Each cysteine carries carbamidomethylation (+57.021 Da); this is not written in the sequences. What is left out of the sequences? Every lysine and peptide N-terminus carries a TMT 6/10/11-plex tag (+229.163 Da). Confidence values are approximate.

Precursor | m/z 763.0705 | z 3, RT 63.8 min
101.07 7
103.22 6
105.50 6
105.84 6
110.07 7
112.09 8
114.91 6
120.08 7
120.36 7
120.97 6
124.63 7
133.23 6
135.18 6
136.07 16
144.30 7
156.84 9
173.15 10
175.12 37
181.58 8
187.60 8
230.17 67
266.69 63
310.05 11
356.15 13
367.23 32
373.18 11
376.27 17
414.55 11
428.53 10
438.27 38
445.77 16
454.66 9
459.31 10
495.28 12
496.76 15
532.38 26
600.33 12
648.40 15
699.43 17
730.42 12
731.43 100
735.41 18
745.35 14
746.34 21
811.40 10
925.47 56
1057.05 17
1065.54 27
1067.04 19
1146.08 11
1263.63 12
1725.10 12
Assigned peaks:
  175.12 y1
  532.38 y2
  266.69 y2^2
  496.76 y6^2
  925.47 y13^2
  367.23 b1
  438.27 b2
  648.40 b4
  445.77 b6^2
  811.40 y11-H2O^2
  110.07 immonium H
  112.09 immonium R-NH3
  120.08 immonium F
  230.17 whole tag
Likeliest peptide: HAPLIEFEEEESDKR
ID confidence: very high
Modified residues: only the fixed ones | Precursor mass error: -0.0 ppm | Bonds covered: 7 of 14 | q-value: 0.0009 | From protein: Methylcrotonoyl-CoA carboxylase 1 (MCCC1, A0ABI7YYC7) | Location: 708-722 | Organism: Felis catus | Neutral mass: 2286.190 Da | Order taken from the database: P3-L4, I5-E6, F7-E9, E10-D13

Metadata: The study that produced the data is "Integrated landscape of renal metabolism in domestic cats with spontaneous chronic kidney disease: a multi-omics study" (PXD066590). The biological material was derived from Felis catus. Protein cleavage by trypsin. The instrument used was Orbitrap Fusion Lumos.